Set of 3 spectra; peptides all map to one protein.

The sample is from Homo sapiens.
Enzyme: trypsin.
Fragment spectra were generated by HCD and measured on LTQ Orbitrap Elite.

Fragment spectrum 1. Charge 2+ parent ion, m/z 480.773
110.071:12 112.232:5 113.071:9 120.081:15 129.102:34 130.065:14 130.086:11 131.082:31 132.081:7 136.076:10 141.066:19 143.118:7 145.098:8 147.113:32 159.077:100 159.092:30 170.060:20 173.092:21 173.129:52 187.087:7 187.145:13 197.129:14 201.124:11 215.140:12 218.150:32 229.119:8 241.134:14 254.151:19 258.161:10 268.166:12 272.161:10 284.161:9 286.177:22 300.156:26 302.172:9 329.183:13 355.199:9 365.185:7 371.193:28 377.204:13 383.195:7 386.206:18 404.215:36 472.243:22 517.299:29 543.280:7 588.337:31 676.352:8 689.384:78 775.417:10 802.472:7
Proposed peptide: ASITALE[+57.0215]AK (confidence 90%)
Peak annotations: 159.077 b(2) | 689.384 y(6) | 404.215 y(3) | 129.102 y(1)-H2O | 147.113 y(1) | 218.150 y(2) | 588.337 y(5) | 131.082 a(2) | 517.299 y(4) | 371.193 internal-ALE[+57.0215] | 300.156 internal-LE[+57.0215] | 472.243 internal-TALE[+57.0215] | 286.177 internal-ITA | 173.092 internal-TA | 254.151 b(3)-H2O | 141.066 b(2)-H2O | 386.206 y(3)-H2O | 197.129 internal-IT-H2O | 187.145 internal-IT-CO | 215.140 internal-IT | 268.166 internal-ITA-H2O | 201.124 y(2)-NH3 | 130.086 y(1)-NH3 | 272.161 b(3) | 284.161 internal-SIT-H2O | 355.199 b(4)-H2O | 302.172 internal-SIT | 145.098 internal-TA-CO | 802.472 y(7)

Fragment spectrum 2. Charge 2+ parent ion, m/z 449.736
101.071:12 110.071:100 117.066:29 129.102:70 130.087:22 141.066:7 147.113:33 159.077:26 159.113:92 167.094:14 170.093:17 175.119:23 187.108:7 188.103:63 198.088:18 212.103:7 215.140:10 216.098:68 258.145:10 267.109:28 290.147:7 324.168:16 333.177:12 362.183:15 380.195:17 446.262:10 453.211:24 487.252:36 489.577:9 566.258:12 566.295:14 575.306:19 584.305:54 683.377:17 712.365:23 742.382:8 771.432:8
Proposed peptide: SVHELE[+57.0215]K (confidence 90%)
Peak annotations: 110.071 immonium H | 159.113 a(2) | 129.102 y(1)-H2O | 147.113 y(1) | 453.211 b(4) | 712.365 y(5) | 130.087 y(1)-NH3 | 575.306 y(4) | 380.195 internal-HEL | 324.168 b(3) | 362.183 internal-HEL-H2O | 566.295 b(5) | 333.177 y(2) | 566.258 internal-HELE[+57.0215] | 446.262 y(3) | 187.108 b(2)

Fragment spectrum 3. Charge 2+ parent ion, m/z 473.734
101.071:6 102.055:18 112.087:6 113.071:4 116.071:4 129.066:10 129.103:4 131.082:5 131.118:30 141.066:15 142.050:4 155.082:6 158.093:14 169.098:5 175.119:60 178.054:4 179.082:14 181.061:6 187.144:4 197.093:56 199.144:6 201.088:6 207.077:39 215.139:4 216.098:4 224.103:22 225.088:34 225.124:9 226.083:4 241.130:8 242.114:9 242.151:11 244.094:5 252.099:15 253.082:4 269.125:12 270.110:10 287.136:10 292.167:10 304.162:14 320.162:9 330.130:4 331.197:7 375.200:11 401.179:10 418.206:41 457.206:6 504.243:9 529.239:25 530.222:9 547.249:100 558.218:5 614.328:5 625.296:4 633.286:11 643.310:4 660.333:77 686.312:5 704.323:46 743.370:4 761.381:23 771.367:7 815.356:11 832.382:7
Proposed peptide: [+57.0215]-QTLENER (confidence 90%)
Peak annotations: 547.249 y(4) | 660.333 y(5) | 175.119 y(1) | 418.206 y(3) | 529.239 y(4)-H2O | 761.381 y(6) | 102.055 immonium E | 158.093 a(1) | 304.162 y(2) | 269.125 b(2)-H2O | 270.110 b(2)-NH3 | 401.179 y(3)-NH3 | 287.136 b(2) | 530.222 y(4)-NH3 | 101.071 immonium Q | 112.087 immonium R-NH3 | 244.094 internal-EN | 643.310 b(5) | 743.370 y(6)-H2O | 215.139 internal-TL | 187.144 internal-TL-CO | 226.083 internal-EN-H2O | 625.296 b(5)-H2O | 216.098 internal-EN-CO

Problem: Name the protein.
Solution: Myosin-9 (MYH9, P35579).